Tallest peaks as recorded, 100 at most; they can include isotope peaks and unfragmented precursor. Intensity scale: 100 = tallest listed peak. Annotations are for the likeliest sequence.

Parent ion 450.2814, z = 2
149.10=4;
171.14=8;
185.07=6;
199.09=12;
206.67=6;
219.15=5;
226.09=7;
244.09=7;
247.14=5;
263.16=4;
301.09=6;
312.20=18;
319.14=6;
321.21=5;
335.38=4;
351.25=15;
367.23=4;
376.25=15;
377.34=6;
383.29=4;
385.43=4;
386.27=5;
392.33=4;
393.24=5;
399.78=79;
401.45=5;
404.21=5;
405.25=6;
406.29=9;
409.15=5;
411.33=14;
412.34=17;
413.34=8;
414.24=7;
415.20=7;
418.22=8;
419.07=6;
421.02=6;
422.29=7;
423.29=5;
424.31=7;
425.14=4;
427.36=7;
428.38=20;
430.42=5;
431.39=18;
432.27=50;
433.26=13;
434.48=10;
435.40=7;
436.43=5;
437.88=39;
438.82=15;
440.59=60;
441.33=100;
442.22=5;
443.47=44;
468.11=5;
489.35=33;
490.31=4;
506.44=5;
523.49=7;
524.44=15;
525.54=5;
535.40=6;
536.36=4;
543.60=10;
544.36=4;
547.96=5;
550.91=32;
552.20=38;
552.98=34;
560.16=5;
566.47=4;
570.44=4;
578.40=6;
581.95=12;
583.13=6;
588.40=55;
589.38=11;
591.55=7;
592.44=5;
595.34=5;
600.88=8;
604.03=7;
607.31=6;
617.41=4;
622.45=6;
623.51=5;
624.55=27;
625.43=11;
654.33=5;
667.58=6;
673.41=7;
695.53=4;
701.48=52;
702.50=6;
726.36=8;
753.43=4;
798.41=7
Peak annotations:
a2+ 171.14
b2+ 199.09
b3+ 312.20
y6++ 351.25
y3+ 376.25
b4-H2O+ 393.24
y7++ 399.78
b4+ 411.33
precursor-H2O++ 441.33
y4+ 489.35
y4+ isotope 490.31
b5-H2O+ 506.44
b5+ 524.44
b5+ isotope 525.54
y5+ 588.40
y5+ isotope 589.38
b6+ 625.43
y6+ 701.48
y6+ isotope 702.50
b7+ 753.43
Possible peptides:
#1 TPIVLTQK - 0.99
Mods: none; Mass error: -0.6 ppm; Share of listed intensity explained: 37%; Bonds covered: 7 of 7; Source protein: Cell surface protein cwp10 (cwp10, Q183N2); Protein's organism: Clostridioides difficile

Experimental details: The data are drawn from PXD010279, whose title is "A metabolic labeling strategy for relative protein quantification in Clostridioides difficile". Source organism: Clostridioides difficile 630. Experimental condition: strain: 630Δerm; material: cells; extract: cytosolic protein fraction; medium: brain heart infusion (BHI) complex medium; time: late exponential phase; internal standard: 15N-labelled cells grown on 15N-CDCM. Proteolysis was carried out with trypsin. Spectra from LTQ Orbitrap Velos, fragmentation method CID. MS2 resolution: low (0.5 m/z tolerance).